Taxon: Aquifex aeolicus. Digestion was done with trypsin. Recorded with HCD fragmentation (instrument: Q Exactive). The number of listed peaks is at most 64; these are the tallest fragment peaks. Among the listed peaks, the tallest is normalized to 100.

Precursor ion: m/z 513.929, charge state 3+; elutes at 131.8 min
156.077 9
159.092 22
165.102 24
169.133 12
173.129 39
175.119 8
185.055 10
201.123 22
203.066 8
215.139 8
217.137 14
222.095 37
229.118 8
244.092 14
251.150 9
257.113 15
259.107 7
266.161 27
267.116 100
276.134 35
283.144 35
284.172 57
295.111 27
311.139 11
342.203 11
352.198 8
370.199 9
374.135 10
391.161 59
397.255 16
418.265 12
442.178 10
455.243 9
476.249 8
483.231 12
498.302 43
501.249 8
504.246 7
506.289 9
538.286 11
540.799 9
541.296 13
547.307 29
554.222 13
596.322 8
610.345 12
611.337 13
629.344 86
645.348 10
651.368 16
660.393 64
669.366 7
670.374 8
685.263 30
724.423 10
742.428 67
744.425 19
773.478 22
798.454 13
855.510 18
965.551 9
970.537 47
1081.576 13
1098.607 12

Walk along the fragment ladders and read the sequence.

The neutral mass is 1538.765 Da for the 3+ precursor at m/z 513.929.

From the C-terminus, the y series, with water plus one proton (19.018) as its origin:
y2 284.172: +265.154 = a gap (could be H + K, in either order)
y3 397.255: +113.083 = L/I
y4 498.302: +101.047 = T
y5 629.344: +131.042 = M
y6 742.428: +113.084 = L/I
y7 855.510: +113.082 = L/I
y8 970.537: +115.027 = D
Remaining mass between the last y ion and MH+: 569.24 = a stretch of undetermined residues

Beginning at a proton (1.007), read the b ions from the N-terminus:
b2 295.111: +294.104 = a gap (could be F + M(+15.99), or M + Y, in either order)
b3 442.178: +147.067 = F
b5 685.263: +243.085 = a gap (could be D + Q, or E + N, or G + W, in either order)

From b 442.178, y 970.537 and the neutral mass: 128.06 = Q

So far the sequence reads {294.104}FQDLLMTL{265.154}, with masses in place of the unread parts. Read L as L or I.

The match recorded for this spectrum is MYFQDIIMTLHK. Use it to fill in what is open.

- MY: calculated 294.104, observed 294.104
- HK: calculated 265.154, observed 265.154
Whole peptide: calculated 1538.763 Da, measured 1538.765.

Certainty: confident
What each peak is:
ion	m/z
int(DI-CO)	201.123
int(TL)	215.139
int(DI)	229.118
int(QD)	244.092
int(LH)	251.150
y2-H2O	266.161
a2	267.116
int(FQ)	276.134
int(YF-CO)	283.144
y2	284.172
b2	295.111
int(YF)	311.139
int(DII)	342.203
int(TLH)	352.198
int(FQD)	391.161
y3	397.255
b3	442.178
y4	498.302
int(FQDI)	504.246
y9-H2O(2+)	540.799
int(YFQD)	554.222
y5-H2O	611.337
y5	629.344
b5	685.263
y6-H2O	724.423
y6	742.428
y7	855.510
y8	970.537
y9-NH3	1081.576